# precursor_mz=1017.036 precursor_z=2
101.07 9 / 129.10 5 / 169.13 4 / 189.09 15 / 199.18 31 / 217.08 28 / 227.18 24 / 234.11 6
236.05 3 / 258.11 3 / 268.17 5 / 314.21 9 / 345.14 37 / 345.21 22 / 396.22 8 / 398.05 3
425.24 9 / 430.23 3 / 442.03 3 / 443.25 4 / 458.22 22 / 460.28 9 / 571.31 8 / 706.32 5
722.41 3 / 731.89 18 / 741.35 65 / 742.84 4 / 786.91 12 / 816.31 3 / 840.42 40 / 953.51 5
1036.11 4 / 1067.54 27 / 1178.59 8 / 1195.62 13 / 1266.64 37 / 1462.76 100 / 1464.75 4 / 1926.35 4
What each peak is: 345.21 is y3 | 741.35 is y7 | 840.42 is y8 | 953.51 is y9 | 1067.54 is y10 | 1195.62 is y11 | 1266.64 is y12 | 1462.76 is y14 | 731.89 is y14^2 | 227.18 is b2 | 314.21 is b3 | 443.25 is b4 | 571.31 is b5 | 129.10 is y1-18 | 1178.59 is y11-17 | 786.91 is y15-18^2 | 425.24 is b4-18 | 199.18 is a2 | 189.09 is internal SE-28 | 217.08 is internal SE | 258.11 is internal EQ | 268.17 is internal PVA | 345.14 is internal SEQ | 396.22 is internal QPVA | 458.22 is internal ISEQ | 101.07 is Imm-Q
Ranking:
1. LISEQPVAQNLVGD[Dehydrated]NQPTK: 0.80
Neutral mass: 2032.057 Da

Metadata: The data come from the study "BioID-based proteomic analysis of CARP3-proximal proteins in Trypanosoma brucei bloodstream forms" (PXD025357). The sample was obtained from Trypanosoma brucei. Recorded for this sample: material: cells; time: bloodstream form. Enzymatic digestion was performed using trypsin. Which instrument? Q Exactive. Fragments with a clear isotope pattern were recalculated as singly charged ions.